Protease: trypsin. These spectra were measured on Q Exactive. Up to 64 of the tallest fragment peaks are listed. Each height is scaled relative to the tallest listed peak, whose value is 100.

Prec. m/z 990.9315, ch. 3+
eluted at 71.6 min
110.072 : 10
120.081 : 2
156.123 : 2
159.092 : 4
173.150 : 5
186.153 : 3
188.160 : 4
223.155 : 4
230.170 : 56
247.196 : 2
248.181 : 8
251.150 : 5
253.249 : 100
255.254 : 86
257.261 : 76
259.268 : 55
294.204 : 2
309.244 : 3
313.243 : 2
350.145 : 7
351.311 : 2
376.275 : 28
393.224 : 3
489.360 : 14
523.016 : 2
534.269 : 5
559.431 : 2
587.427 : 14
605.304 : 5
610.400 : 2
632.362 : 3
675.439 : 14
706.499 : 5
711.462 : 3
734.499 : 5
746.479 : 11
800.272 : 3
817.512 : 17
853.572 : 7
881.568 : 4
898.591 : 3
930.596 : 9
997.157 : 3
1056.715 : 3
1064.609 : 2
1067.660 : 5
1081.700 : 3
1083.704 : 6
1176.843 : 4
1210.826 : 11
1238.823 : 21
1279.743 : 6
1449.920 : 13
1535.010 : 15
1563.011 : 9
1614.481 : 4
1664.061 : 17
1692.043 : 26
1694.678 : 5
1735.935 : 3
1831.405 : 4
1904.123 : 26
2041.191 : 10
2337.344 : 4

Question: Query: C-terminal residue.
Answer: K (lysine).

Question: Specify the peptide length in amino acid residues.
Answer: Residue count: 17.

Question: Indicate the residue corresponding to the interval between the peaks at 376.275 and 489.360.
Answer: The separation is 113.085, consistent with leucine or isoleucine (L/I) at residue mass 113.084.

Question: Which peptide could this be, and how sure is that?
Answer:
  [TMT6plex]-K[TMT6plex]FFK[TMT6plex]PNLEPDHLAAWLK[TMT6plex], 0.99

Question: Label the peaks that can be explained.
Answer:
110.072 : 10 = immonium H
120.081 : 2 = immonium F
156.123 : 2 = n/a
159.092 : 4 = immonium W
173.150 : 5 = n/a
186.153 : 3 = n/a
188.160 : 4 = n/a
223.155 : 4 = n/a
230.170 : 56 = intact tag
247.196 : 2 = n/a
248.181 : 8 = n/a
251.150 : 5 = n/a
253.249 : 100 = n/a
255.254 : 86 = n/a
257.261 : 76 = n/a
259.268 : 55 = n/a
294.204 : 2 = n/a
309.244 : 3 = n/a
313.243 : 2 = n/a
350.145 : 7 = internal PDH
351.311 : 2 = n/a
376.275 : 28 = y1
393.224 : 3 = internal HLAA
489.360 : 14 = y2
523.016 : 2 = n/a
534.269 : 5 = internal PDHLA
559.431 : 2 = a1
587.427 : 14 = b1
605.304 : 5 = internal PDHLAA
610.400 : 2 = n/a
632.362 : 3 = n/a
675.439 : 14 = y3
706.499 : 5 = a2
711.462 : 3 = n/a
734.499 : 5 = b2
746.479 : 11 = y4
800.272 : 3 = n/a
817.512 : 17 = y5
853.572 : 7 = a3
881.568 : 4 = b3
898.591 : 3 = n/a
930.596 : 9 = y6
997.157 : 3 = n/a
1056.715 : 3 = n/a
1064.609 : 2 = n/a
1067.660 : 5 = y7
1081.700 : 3 = n/a
1083.704 : 6 = n/a
1176.843 : 4 = n/a
1210.826 : 11 = a4
1238.823 : 21 = b4
1279.743 : 6 = y9
1449.920 : 13 = b6
1535.010 : 15 = a7
1563.011 : 9 = b7
1614.481 : 4 = n/a
1664.061 : 17 = a8
1692.043 : 26 = b8
1694.678 : 5 = n/a
1735.935 : 3 = n/a
1831.405 : 4 = n/a
1904.123 : 26 = b10
2041.191 : 10 = b11
2337.344 : 4 = n/a

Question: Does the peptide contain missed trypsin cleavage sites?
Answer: Missed sites: 1, after K1.